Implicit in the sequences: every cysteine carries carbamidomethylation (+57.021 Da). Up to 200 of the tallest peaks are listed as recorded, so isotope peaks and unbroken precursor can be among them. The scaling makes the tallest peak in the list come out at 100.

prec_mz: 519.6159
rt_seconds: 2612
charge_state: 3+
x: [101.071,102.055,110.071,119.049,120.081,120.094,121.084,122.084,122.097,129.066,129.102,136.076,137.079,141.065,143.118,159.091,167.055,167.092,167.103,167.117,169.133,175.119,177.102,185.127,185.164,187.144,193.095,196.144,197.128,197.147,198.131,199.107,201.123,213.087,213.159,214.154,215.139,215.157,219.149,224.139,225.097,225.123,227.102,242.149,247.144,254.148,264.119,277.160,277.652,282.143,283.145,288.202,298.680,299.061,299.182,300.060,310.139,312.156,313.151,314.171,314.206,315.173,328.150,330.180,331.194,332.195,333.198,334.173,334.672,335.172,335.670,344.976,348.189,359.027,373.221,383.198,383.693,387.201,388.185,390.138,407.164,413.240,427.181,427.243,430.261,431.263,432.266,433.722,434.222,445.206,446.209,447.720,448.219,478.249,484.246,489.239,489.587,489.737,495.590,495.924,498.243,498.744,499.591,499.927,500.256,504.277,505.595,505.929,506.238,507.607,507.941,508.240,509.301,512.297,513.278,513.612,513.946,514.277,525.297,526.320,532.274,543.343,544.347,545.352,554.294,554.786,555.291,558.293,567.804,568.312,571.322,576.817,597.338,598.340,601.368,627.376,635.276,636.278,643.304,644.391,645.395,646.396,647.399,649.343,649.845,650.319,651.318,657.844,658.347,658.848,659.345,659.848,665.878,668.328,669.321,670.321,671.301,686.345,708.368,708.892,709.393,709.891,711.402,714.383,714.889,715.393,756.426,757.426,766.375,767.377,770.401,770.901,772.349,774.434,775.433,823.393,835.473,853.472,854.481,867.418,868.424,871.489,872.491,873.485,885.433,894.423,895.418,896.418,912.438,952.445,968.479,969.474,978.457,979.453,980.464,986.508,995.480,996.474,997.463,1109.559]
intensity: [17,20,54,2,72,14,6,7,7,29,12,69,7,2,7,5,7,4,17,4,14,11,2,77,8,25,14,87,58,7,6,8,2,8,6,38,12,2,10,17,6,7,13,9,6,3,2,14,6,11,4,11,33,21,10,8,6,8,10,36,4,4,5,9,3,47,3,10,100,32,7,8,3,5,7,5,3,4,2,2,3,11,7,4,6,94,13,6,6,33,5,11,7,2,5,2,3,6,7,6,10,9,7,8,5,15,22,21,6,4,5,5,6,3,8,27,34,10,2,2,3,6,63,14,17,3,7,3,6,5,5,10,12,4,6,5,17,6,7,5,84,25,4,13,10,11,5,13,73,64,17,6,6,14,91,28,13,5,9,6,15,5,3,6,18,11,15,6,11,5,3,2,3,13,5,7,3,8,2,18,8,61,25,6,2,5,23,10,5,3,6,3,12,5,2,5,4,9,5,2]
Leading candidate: QIYR[Label:13C(6)15N(4)]DPETLVFR[Label:13C(6)15N(4)] (confidence 99%)
Modified residues: a heavy SILAC label on R4 and a heavy SILAC label on R12
Formula: C58[13C]12H109N11[15N]8O20
Precursor mass error: -0.2 ppm
Explained intensity: 65%
Bond coverage: 11 of 11
Protein's organism: Homo sapiens
Neutral mass: 1555.826 Da
Order not shown by the fragments: none
Matched peaks:
101.07 → a1
102.06 → immonium E
120.08 → immonium F
121.08 → immonium F iso1
136.08 → immonium Y
137.08 → immonium Y iso1
167.12 → y1-H2O
185.13 → y1
185.16 → LV-CO internal
187.14 → TL-CO internal
197.13 → TL-H2O internal
198.13 → TL-H2O internal iso1
199.11 → PE-CO internal
213.09 → DP internal
213.16 → LV internal
214.15 → a2
215.14 → TL internal
215.16 → a2 iso1
219.15 → VF-CO internal
224.14 → b2-H2O
225.12 → b2-NH3
227.10 → PE internal
242.15 → b2
247.14 → VF internal
254.15 → R[Label:13C(6)15N(4)]D-CO internal
277.16 → b4-H2O++
277.65 → b4-NH3++
282.14 → R[Label:13C(6)15N(4)]D internal
283.15 → R[Label:13C(6)15N(4)]D internal iso1
310.14 → PET-H2O internal
314.21 → TLV internal
328.15 → PET internal
330.18 → YR[Label:13C(6)15N(4)] internal
332.20 → y2
333.20 → y2 iso1
334.67 → b5-H2O++
335.17 → b5-H2O++ iso1
383.20 → b6-H2O++
383.69 → b6-NH3++
387.20 → b3-H2O
388.19 → b3-NH3
427.24 → y7-H2O++
431.26 → y3
432.27 → y3 iso1
445.21 → YR[Label:13C(6)15N(4)]D internal
446.21 → YR[Label:13C(6)15N(4)]D internal iso1
447.72 → b7-H2O++
448.22 → b7-H2O++ iso1
498.24 → b8-H2O++
498.74 → b8-H2O++ iso1
508.24 → R[Label:13C(6)15N(4)]DPE internal
513.61 → precursor-H2O+++
513.95 → precursor-H2O+++ iso1
514.28 → precursor-H2O+++ iso2
544.35 → y4
545.35 → y4 iso1
554.29 → b4-NH3
554.79 → b9-H2O++
558.29 → IYR[Label:13C(6)15N(4)]D internal
571.32 → b4
576.82 → y9++
645.40 → y5
646.40 → y5 iso1
647.40 → y5 iso2
649.34 → y10-H2O++
649.85 → y10-H2O++ iso1
658.35 → y10++
658.85 → y10++ iso1
659.35 → y10++ iso2
659.85 → y10++ iso3
669.32 → b5-NH3
670.32 → b5-NH3 iso1
686.35 → b5
714.89 → y11++
715.39 → y11++ iso1
756.43 → y6-H2O
757.43 → y6-H2O iso1
766.38 → b6-NH3
767.38 → b6-NH3 iso1
774.43 → y6
775.43 → y6 iso1
853.47 → y7-H2O
854.48 → y7-H2O iso1
871.49 → y7
872.49 → y7 iso1
895.42 → b7-NH3
896.42 → b7-NH3 iso1
912.44 → b7
986.51 → y8
995.48 → b8-H2O

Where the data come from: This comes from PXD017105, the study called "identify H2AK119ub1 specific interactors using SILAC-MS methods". Sample species: Homo sapiens. Digestion enzyme: trypsin. Spectra were recorded on Q Exactive using HCD fragmentation.